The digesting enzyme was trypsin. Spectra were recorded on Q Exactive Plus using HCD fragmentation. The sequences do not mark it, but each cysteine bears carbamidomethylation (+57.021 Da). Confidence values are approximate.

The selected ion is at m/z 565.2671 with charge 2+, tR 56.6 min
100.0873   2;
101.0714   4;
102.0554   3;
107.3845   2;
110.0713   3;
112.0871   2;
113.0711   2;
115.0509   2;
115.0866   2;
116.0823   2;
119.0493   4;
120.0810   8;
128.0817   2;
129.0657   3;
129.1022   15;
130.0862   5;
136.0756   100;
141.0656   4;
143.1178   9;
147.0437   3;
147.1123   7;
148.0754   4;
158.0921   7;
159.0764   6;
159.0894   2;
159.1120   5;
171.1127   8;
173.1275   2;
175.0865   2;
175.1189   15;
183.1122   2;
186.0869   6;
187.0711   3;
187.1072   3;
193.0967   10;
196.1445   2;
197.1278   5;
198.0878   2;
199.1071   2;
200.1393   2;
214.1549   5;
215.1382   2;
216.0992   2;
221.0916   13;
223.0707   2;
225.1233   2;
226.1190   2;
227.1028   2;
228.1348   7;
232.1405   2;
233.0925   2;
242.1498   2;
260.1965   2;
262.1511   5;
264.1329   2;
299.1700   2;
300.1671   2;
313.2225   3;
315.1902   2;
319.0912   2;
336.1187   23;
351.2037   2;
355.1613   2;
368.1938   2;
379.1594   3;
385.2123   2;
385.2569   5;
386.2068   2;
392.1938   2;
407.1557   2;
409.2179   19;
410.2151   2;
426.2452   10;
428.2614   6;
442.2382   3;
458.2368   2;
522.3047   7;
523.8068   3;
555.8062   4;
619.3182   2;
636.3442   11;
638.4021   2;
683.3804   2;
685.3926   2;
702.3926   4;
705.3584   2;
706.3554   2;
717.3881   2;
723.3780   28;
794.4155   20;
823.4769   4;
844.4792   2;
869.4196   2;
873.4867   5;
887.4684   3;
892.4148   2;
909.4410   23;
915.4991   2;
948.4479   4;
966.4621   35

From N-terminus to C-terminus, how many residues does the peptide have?
The peptide is 10 residues long.

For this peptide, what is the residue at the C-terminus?
R, arginine.

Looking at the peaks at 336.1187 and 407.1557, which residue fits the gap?
Measured gap 71.0370 versus residue mass 71.0371: a match to alanine (A).

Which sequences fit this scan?
YGDASNIFSR (0.99)

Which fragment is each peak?
  136.0756 Y immonium
  966.4621 y(9)+
  723.3780 y(6)+
  336.1187 b(3)+
  909.4410 y(8)+
  794.4155 y(7)+
  409.2179 y(3)+
  175.1189 y(1)+
  221.0916 b(2)+
  636.3442 y(5)+
  193.0967 a(2)+
  120.0810 F immonium
  522.3047 y(4)+
  228.1348 int NI
  158.0921 y(1)-NH3+
  159.0764 int AS
  262.1511 y(2)+
  141.0656 int AS-H2O
  948.4479 y(9)-H2O+
  187.0711 int DA
  379.1594 a(4)+
  200.1393 int NI-CO
  112.0871 R-NH3 immonium
  619.3182 y(5)-NH3+
  706.3554 y(6)-NH3+
  407.1557 b(4)+
  892.4148 y(8)-NH3+
  392.1938 y(3)-NH3+